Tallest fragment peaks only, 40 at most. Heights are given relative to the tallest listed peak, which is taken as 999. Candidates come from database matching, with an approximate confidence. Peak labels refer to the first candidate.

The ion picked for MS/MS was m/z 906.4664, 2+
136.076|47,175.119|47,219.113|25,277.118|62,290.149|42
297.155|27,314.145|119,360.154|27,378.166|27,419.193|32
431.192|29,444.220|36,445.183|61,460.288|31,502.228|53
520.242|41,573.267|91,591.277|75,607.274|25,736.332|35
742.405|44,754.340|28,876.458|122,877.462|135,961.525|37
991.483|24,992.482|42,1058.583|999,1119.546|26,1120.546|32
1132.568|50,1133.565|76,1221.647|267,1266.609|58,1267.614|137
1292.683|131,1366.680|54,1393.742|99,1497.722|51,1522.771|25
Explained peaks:
175.119	y_1 +R
460.288	y_4 +VVS
961.525	y_9
1058.583	y_10 +P
1221.647	y_11 +Y
1292.683	y_12 +A
1393.742	y_13 +T
1522.771	y_14 +E
290.149	b_3 +AAF
419.193	b_4 +E
520.242	b_5 +T
591.277	b_6 +A
754.340	b_7 +Y
502.228	b_5-H2O
573.267	b_6-H2O
736.332	b_7-H2O
219.113	internal AF
277.118	internal FE
360.154	internal FET-H2O
378.166	internal FET
136.076	imm. Y
Candidate: AAFETAYPGTTLEVVSR
Match confidence: very likely, 90%
Theoretical neutral mass: 1810.9101 Da | Precursor error: +4.5 ppm | Cleavages seen: 8 of 16 | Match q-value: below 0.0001 | Species: Paracoccus denitrificans | Measured neutral mass: 1810.918 Da | Stretches of unproven order: A1-F3, G9-E13, V14-S16

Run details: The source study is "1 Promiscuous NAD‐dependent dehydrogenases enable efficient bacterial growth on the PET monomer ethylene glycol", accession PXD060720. This sample is of Paracoccus denitrificans SD1 origin. Conditions of this sample: material: cells. Proteolytic enzyme: trypsin. These are HCD spectra acquired on Orbitrap Exploris 480.